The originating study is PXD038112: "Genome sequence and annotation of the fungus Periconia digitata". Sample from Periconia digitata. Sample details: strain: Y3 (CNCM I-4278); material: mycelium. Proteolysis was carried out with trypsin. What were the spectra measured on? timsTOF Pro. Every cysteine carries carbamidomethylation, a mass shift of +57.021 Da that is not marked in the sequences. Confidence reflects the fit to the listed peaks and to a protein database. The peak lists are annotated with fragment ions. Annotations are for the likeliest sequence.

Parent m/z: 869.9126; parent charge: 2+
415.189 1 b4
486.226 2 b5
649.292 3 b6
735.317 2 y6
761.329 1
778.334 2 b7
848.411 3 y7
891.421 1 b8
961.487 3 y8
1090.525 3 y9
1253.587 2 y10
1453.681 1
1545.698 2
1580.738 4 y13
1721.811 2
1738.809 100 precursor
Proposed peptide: SAQQAYEILSDDDKR
Estimated probability: 99%
Error: -3.6 ppm | Matched intensity: 95% | Protein: Uncharacterized protein (PDIGIT_LOCUS5425, A0A9W4UCU8) | Residues whose order the peaks leave open: S1-A2, S10-R15